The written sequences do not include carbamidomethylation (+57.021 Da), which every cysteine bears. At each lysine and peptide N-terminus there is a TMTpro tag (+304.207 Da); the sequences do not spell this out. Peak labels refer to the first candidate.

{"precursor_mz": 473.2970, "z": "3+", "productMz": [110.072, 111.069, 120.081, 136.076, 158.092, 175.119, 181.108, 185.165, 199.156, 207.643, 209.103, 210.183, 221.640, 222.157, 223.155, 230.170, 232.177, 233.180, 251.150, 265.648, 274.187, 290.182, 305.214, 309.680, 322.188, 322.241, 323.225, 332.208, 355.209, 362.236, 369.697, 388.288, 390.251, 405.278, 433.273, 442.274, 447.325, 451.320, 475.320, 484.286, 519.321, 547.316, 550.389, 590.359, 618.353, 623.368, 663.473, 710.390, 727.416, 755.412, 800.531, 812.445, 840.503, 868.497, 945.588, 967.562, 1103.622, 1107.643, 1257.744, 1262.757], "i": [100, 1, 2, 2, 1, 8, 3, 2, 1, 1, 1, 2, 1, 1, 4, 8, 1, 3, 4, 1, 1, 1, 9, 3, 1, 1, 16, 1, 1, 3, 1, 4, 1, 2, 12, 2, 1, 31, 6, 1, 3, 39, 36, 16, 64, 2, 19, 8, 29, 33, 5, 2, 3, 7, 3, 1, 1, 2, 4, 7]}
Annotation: {"451.320": "y(1)", "550.389": "y(2)", "663.473": "y(3)", "800.531": "y(4)", "433.273": "b(1)", "547.316": "b(2)", "618.353": "b(3)", "755.412": "b(4)", "868.497": "b(5)", "967.562": "b(6)", "484.286": "b(6)^2+", "369.697": "b(4)-17^2+", "405.278": "a(1)", "519.321": "a(2)", "590.359": "a(3)", "727.416": "a(4)", "840.503": "a(5)", "181.108": "AH-28 internal", "209.103": "AH internal", "223.155": "HL-28 internal", "251.150": "HL internal", "322.188": "AHL internal", "110.072": "imm(H)", "305.214": "tag ion"}
Candidates, best first:
- QNAHLVK (confidence 99%)
Modifications: only the fixed ones | Calculated mass: 1416.8698 Da | Mass error: -0.5 ppm | Explained intensity: 80% | Bonds covered: 6 of 6 | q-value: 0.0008 | Species: Python bivittatus | Observed mass: 1416.869 Da | Order taken from the database: none

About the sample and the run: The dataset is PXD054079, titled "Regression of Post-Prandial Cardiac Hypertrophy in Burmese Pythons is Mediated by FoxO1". This sample is of Python bivittatus origin. Experimental condition: material: heart ventricle tissue; mixed: pooled feeding timepoints (TMT multiplex). Enzyme: trypsin. Acquired on Q Exactive HF-X. Peaks come from MaxQuant's processed lists, in which most multiply charged fragments are given as 1+.